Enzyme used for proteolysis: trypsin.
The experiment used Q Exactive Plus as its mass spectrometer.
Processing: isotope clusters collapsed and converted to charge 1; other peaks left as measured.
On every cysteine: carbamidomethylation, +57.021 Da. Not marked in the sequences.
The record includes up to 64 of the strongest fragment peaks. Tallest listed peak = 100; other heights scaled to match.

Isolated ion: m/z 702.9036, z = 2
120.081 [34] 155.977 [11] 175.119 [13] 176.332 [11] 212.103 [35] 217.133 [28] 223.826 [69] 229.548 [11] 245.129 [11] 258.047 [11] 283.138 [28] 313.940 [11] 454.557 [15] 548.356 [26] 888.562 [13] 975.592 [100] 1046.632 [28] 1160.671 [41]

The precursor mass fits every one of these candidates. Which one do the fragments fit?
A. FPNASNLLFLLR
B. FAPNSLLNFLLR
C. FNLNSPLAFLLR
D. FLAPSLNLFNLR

A (FPNASNLLFLLR).

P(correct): 0.99
Interpreted peaks:
ion	m/z
immonium F	120.081
y1	175.119
int. PN	212.103
a2	217.133
b2	245.129
int. PNA	283.138
y4	548.356
y7	888.562
y8	975.592
y9	1046.632
y10	1160.671